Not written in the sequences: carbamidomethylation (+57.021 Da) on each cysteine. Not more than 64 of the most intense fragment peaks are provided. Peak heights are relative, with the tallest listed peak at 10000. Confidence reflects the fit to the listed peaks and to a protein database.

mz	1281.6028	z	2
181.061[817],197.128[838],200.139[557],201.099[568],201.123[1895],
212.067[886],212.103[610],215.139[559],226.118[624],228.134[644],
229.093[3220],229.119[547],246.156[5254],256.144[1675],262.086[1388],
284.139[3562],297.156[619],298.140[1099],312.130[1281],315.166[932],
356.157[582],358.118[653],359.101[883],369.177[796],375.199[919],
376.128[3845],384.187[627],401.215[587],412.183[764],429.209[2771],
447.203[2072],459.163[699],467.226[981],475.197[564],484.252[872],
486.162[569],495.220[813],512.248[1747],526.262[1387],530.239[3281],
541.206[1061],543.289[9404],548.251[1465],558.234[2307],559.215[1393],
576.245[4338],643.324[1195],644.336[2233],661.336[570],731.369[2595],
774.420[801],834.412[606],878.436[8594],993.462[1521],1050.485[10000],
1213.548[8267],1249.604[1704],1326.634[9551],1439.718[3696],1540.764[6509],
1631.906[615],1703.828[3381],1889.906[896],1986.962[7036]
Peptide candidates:
1. TVNNM[+15.9949]PWYTILYGDFSTPAEAR: high, 99%
PTMs: oxidation on M5
Elemental formula: C116H168N28O36S
Error: +0.5 ppm
Matched intensity: 86%
Bond coverage: 18 of 21
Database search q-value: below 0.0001
Organism: Aliivibrio salmonicida
Neutral mass: 2561.191 Da
Order taken from the database: T1-V2, P18-A19, A21-R22
Annotated peaks:
246.156: y2
375.199: y3
543.289: y5
644.336: y6
731.369: y7
878.436: y8
993.462: y9
1050.485: y10
1213.548: y11
1326.634: y12
1439.718: y13
1540.764: y14
1703.828: y15
1889.906: y16
1986.962: y17
201.123: b2
315.166: b3
429.209: b4
576.245: b5
526.262: y5-NH3
297.156: b3-H2O
298.140: b3-NH3
412.183: b4-NH3
512.248: b5-CH4SO
558.234: b5-H2O
559.215: b5-NH3
401.215: a4
548.251: a5
1249.604: precursor-CH4SO^2
197.128: int. TI-H2O
201.099: int. NN-CO
215.139: int. TI
229.093: int. NN
256.144: int. PW-CO
262.086: int. NM[+15.9949]
284.139: int. PW
369.177: int. PAEA
376.128: int. NNM[+15.9949]
447.203: int. PWY
475.197: int. VNNM[+15.9949]
661.336: int. PWYTI
774.420: int. PWYTIL

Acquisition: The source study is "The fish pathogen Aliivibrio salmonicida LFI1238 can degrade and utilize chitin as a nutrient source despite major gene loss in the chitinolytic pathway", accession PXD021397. Biological source: Aliivibrio salmonicida LFI1238. Sample conditions: strain: LFI1238; medium: minimal medium with 1% beta-chitin as sole carbon source; time: mid-exponential phase. Proteolysis: trypsin. The measurements used Q Exactive as the mass spectrometer and HCD for fragmentation.